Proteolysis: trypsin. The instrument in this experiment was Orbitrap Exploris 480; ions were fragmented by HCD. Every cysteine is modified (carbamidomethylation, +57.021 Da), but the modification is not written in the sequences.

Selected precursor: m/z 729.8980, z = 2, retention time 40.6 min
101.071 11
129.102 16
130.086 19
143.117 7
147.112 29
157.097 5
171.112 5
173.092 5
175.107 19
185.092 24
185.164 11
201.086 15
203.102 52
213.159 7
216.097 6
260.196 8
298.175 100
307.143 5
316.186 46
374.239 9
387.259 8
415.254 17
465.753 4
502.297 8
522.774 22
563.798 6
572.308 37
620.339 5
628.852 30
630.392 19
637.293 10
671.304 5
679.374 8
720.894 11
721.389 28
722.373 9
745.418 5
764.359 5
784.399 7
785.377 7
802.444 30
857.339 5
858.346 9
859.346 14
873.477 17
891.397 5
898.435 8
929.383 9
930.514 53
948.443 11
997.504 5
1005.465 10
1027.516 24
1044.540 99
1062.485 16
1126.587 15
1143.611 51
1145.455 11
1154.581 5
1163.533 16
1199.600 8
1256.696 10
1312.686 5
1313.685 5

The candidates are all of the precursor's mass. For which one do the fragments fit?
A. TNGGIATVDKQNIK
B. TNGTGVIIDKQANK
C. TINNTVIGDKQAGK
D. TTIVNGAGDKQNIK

Candidate D. b and y ions that find a matching peak: 10 for A, 4 for B, 3 for C and 21 for D.

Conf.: 99%
Marked peaks:
ion	m/z
Imm-Q	101.071
y1-H2O	129.102
y1-NH3	130.086
y1	147.112
a2	175.107
b2-H2O	185.092
IV-CO internal	185.164
b2	203.102
IV internal	213.159
y2	260.196
b3-H2O	298.175
b3	316.186
y3	374.239
a4	387.259
b4	415.254
y9²⁺	465.753
y4	502.297
y10²⁺	522.774
y11-NH3²⁺	563.798
y11²⁺	572.308
y12-NH3²⁺	620.339
y12²⁺	628.852
y5	630.392
y13²⁺	679.374
precursor-H2O²⁺	720.894
precursor-NH3²⁺	721.389
y6	745.418
y7	802.444
y8	873.477
y10-NH3	1027.516
y10	1044.540
y11-NH3	1126.587
y11	1143.611
b12	1199.600
y12	1256.696
b13	1312.686
b13+i	1313.685